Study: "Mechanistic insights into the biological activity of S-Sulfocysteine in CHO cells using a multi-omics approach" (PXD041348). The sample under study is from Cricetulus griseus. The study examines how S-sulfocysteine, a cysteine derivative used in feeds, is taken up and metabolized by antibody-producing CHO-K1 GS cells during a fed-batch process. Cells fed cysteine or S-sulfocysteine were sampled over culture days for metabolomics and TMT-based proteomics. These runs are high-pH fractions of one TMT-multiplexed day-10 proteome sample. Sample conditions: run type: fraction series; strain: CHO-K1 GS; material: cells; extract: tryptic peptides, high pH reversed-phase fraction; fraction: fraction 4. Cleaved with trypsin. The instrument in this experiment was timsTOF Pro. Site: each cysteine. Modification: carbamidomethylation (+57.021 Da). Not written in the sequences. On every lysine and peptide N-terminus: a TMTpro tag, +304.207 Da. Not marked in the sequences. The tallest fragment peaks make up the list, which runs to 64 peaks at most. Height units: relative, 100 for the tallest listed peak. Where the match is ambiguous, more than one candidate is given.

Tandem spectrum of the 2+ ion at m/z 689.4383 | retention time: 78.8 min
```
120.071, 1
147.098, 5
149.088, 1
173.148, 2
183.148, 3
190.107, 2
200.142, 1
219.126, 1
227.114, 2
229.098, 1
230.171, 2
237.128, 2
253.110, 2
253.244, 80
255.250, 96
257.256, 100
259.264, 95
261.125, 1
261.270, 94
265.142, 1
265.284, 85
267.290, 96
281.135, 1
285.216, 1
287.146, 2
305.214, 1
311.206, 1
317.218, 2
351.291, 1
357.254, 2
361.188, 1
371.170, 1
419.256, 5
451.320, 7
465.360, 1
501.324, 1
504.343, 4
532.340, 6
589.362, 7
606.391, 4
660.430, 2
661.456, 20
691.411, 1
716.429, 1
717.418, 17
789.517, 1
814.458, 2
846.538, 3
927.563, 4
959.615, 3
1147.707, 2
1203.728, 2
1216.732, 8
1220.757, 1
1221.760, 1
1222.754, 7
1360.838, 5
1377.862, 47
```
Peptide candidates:
1. NLGQPIK (confidence 90%)
Calculated mass: 1376.8637 Da
Share of listed intensity explained: 15%
Bonds covered: 6 of 6
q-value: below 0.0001
Precursor neutral mass: 1376.862 Da
Stretches of unproven order: none
Fragment assignments: 451.320 [y1+]; 661.456 [y3+]; 789.517 [y4+]; 846.538 [y5+]; 959.615 [y6+]; 419.256 [b1+]; 532.340 [b2+]; 589.362 [b3+]; 717.418 [b4+]; 814.458 [b5+]; 927.563 [b6+]; 504.343 [a2+]; 1377.862 [parent+]; 305.214 [intact tag]